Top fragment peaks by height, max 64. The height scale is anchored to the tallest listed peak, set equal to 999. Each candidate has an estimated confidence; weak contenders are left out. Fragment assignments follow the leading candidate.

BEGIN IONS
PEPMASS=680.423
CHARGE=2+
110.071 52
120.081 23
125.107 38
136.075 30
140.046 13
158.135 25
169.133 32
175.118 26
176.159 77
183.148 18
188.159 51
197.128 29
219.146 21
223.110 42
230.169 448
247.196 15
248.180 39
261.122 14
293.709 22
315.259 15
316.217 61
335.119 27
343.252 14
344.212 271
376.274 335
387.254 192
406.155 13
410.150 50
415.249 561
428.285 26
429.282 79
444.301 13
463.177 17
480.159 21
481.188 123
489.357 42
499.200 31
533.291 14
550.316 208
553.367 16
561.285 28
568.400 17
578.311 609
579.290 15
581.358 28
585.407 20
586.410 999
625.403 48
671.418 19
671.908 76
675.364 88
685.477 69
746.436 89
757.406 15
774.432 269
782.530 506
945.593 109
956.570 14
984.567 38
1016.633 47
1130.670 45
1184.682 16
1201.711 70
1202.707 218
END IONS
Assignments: 136.075: imm Y, 169.133: int PV-28, 197.128: int PV, 230.169: tag ion, 261.122: int YP, 316.217: a1, 344.212: b1, 376.274: y1, 387.254: a2, 415.249: b2, 489.357: y2, 550.316: a3, 561.285: b3-17, 568.400: y3-18, 578.311: b3, 586.410: y3, 671.418: parent-18^2, 671.908: parent-17^2, 675.364: b4, 685.477: y4, 746.436: a5, 757.406: b5-17, 774.432: b5, 782.530: y5, 945.593: y6, 956.570: a7, 984.567: b7, 1016.633: y7
Sequence: [+229.1629]-NAYPVPLK[+229.1629]
Reliability: near certain, 99%
Mods: a TMT 6/10/11-plex tag on the N-terminus and a TMT 6/10/11-plex tag on K8
Formula: C59[13C]8H108N12[15N]2O15
Matched intensity: 79%
Cleavages seen: 7 of 7
Order not fixed by the main ion series: none

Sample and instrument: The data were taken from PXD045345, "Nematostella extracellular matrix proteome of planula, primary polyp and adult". The sample is from Nematostella vectensis. Experimental condition: material: decellularized mesoglea (extracellular matrix). Cleavage enzyme: trypsin. These spectra were measured on Q Exactive.